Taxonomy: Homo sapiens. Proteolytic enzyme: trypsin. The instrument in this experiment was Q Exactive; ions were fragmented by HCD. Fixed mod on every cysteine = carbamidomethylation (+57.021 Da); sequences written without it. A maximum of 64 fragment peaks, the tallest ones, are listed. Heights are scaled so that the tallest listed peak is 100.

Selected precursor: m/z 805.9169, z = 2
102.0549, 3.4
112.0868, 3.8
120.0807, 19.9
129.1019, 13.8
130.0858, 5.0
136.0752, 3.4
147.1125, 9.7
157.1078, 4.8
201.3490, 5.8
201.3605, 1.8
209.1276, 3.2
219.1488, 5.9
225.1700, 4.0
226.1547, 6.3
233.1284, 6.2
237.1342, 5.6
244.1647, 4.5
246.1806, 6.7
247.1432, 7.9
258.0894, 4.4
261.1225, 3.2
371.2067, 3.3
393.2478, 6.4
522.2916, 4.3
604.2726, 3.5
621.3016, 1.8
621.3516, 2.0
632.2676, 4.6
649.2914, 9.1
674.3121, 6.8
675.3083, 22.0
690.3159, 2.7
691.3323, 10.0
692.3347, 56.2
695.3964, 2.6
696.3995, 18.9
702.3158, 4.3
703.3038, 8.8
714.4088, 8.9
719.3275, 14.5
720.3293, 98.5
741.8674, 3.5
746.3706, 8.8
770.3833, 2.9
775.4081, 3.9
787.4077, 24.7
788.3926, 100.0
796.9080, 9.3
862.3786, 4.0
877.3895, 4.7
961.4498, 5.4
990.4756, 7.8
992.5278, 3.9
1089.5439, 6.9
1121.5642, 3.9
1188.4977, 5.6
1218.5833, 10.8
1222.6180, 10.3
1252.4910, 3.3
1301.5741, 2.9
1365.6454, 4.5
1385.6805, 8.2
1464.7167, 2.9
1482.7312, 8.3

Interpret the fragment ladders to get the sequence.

The 2+ precursor at m/z 805.9169 corresponds to a neutral mass of 1609.819 Da.

Start at 19.018 (water plus a proton) and follow the y series from the C-terminus:
y1 147.1125: +128.0947 = K
y2 246.1806: +99.0681 = V
y3 393.2478: +147.0672 = F
y4 522.2916: +129.0438 = E
y5 621.3516: +99.0600 = V
y(n) 992.5278: +371.1762 = an unread stretch
y(n) 1121.5642: +129.0364 = E
y(n) 1222.6180: +101.0538 = T
y(n) 1385.6805: +163.0625 = Y
y(n) 1482.7312: +97.0507 = P
Step from the final y ion to the whole peptide (MH+): 128.10 = K

The b series is read from the N-terminus and starts from a proton (1.007):
b2 226.1547: +225.1474 = a gap that could be K + P
b(n) 877.3895: +651.2348 = an unread stretch
b(n) 990.4756: +113.0861 = L/I
b(n) 1089.5439: +99.0683 = V
b(n) 1218.5833: +129.0394 = E
b(n) 1365.6454: +147.0621 = F
b(n) 1464.7167: +99.0713 = V
Interval from the last b ion to the full peptide (MH+ less H2O): 128.10 = K

The complement of y 992.5278 lies 258.08 from b 877.3895: a gap consistent with E + E

From these steps alone: KPYTE[258.08 Da]LVEFVK. L stands for leucine or isoleucine, which have the same mass.

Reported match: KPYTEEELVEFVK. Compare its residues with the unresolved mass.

EE weighs 258.085, for the gap of 258.08.
The whole peptide comes to 1609.824 Da, against 1609.819 measured.

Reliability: 0.99
Ions assigned: 102.0549 is imm. E, 120.0807 is imm. F, 129.1019 is y1-H2O, 130.0858 is y1-NH3, 136.0752 is imm. Y, 147.1125 is y1, 209.1276 is b2-NH3, 226.1547 is b2, 246.1806 is y2, 371.2067 is b3-H2O, 393.2478 is y3, 522.2916 is y4, 621.3516 is y5, 741.8674 is y12^2+, 796.9080 is prec-H2O^2+, 877.3895 is b7, 990.4756 is b8, 992.5278 is y8, 1089.5439 is b9, 1121.5642 is y9, 1218.5833 is b10, 1222.6180 is y10, 1365.6454 is b11, 1385.6805 is y11, 1464.7167 is b12, 1482.7312 is y12